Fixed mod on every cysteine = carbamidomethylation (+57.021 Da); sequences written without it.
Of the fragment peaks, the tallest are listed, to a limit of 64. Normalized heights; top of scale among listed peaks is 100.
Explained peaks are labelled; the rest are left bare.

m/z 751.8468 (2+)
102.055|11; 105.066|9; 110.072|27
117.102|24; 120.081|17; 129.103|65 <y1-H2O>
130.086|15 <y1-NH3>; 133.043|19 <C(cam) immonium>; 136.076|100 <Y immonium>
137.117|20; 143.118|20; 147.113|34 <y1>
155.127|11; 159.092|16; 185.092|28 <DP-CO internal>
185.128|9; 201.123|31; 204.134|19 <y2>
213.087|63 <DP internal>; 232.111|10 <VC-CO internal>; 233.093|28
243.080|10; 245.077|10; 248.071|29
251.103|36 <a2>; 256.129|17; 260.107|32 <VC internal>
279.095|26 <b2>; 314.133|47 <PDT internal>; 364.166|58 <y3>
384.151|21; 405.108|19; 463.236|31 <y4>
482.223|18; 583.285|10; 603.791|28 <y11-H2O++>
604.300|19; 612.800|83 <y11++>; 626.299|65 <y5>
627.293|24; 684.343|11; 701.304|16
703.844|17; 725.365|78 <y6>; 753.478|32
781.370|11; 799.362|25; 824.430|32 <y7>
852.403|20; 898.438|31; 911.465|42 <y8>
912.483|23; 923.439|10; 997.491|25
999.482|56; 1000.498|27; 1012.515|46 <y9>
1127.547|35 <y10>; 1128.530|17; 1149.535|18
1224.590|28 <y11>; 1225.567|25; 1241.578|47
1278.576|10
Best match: YDPDTSVVYVCGK, probability 0.99
Formula: C66H99N15O23S
Calculated mass: 1501.6759 Da
Explained intensity: 55%
From protein: Coronin-1B (CORO1B, Q9BR76)
Protein positions: 275-287
Observed mass: 1501.679 Da
Order not fixed by the main ion series: Y1-D2

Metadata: The origin of the sample is Homo sapiens. Conditions of this sample: material: prostate tissue (FFPE radical prostatectomy); extract: whole cell protein extract, SAX fractionated; method: Super-SILAC spike-in reference, Q Exactive. The data were collected using HCD fragmentation.